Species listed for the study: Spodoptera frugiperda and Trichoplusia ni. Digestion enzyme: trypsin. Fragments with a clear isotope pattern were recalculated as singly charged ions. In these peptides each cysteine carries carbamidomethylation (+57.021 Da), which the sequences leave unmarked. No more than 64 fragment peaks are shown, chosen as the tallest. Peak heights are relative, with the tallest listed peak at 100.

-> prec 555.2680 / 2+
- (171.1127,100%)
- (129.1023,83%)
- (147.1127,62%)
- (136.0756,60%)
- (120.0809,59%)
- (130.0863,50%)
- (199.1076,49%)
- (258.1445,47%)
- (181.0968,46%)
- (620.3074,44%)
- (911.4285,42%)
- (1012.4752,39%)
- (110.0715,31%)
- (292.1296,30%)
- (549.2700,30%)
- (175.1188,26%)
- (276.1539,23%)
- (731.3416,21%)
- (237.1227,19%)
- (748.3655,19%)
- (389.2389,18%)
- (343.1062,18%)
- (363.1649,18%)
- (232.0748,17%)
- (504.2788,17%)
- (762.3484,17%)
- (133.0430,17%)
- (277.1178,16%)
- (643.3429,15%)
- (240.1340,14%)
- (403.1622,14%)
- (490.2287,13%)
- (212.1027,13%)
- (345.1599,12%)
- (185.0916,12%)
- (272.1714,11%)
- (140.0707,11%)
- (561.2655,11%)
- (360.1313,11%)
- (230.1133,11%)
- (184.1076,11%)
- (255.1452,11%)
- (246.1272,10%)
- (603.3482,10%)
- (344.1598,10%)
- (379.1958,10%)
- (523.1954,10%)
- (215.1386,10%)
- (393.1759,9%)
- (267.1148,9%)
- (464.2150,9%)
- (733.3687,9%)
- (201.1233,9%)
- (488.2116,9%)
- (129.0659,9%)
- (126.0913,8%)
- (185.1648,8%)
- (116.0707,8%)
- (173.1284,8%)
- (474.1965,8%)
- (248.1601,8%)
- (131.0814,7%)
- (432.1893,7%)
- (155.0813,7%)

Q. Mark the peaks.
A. y1 147.1127; y2 276.1539; y3 389.2389; y4 549.2700; y5 620.3074; y6 748.3655; y7 911.4285; y8 1012.4752; b2 199.1076; b4 490.2287; b5 561.2655; y1-H2O 129.1023; y1-NH3 130.0863; y2-H2O 258.1445; y6-NH3 731.3416; b2-H2O 181.0968; b3-H2O 344.1598; a2 171.1127; internal AC 232.0748; internal YQ 292.1296; internal ACI 345.1599; internal QAC 360.1313; internal YQA 363.1649; internal TYQ 393.1759; internal CIE 403.1622; internal TYQA 464.2150; internal YQAC 523.1954; imm(C(cam)) 133.0430; imm(Y) 136.0756

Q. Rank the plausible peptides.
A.
  PTYQACIEK (almost certain)

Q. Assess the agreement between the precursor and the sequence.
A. A theoretical m/z of 555.2684 puts the error at -0.8 ppm.

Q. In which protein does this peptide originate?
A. Atlastin isoform X1 (LOC118275451, A0A9R0DDF6, Spodoptera frugiperda), residues 553 to 561 (shared; other genes: 1).

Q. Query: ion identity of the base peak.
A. The peak at m/z 171.1127 is a2: the first 2 residues (PT), charge 1+, minus CO.

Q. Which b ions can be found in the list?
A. b2, b4 and b5.